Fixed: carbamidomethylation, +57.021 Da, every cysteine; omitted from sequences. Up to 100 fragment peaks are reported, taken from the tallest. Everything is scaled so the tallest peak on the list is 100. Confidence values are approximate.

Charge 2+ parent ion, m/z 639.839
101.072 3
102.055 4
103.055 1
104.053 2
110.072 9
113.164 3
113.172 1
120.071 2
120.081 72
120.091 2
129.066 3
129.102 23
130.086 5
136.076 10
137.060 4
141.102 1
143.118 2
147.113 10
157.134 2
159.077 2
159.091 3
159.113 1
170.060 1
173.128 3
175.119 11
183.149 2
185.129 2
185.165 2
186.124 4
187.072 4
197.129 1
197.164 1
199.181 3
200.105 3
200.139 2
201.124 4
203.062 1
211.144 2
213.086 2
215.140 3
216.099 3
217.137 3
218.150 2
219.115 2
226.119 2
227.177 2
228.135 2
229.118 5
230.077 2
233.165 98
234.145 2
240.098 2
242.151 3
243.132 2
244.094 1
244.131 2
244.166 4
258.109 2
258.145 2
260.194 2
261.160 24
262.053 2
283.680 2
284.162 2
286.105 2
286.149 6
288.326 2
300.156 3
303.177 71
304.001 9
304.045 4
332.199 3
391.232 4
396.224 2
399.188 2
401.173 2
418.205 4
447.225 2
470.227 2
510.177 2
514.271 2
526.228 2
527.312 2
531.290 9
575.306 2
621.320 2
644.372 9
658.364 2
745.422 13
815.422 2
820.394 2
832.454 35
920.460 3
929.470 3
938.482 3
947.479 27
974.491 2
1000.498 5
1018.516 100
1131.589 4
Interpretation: FIADSTLLDQR
Confidence: almost certain
Alternatives: nothing close
Chemical formula: C56H91N15O19 | Calculated mass: 1277.6616 Da | Intensity explained: 72% | Cleavages seen: 9 of 10 | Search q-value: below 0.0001 | Species: Helicobacter cinaedi | Measured neutral mass: 1277.663 Da
Peak labels:
  175.119 y_1
  303.177 y_2
  418.205 y_3
  531.290 y_4
  644.372 y_5
  745.422 y_6
  832.454 y_7
  947.479 y_8
  1018.516 y_9
  261.160 b_2
  332.199 b_3
  447.225 b_4
  286.149 y_2-NH3
  815.422 y_7-NH3
  929.470 y_8-H2O
  1000.498 y_9-H2O
  233.165 a_2
  157.134 int. IA-CO
  159.077 int. AD-CO
  185.129 int. IA
  187.072 int. AD
  197.129 int. TL-H2O
  199.181 int. LL-CO
  201.124 int. LD-CO
  215.140 int. TL
  216.099 int. DQ-CO
  227.177 int. LL
  229.118 int. LD
  244.094 int. DQ
  300.156 int. IAD
  101.072 immonium Q
  120.081 immonium F

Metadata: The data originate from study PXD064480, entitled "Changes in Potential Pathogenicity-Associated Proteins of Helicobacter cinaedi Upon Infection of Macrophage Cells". Source organism: Helicobacter cinaedi CCUG 18818 = ATCC BAA-847. The sample: strain: ATCC BAA-847. Digestion was done with trypsin. The spectra were recorded on Q Exactive HF.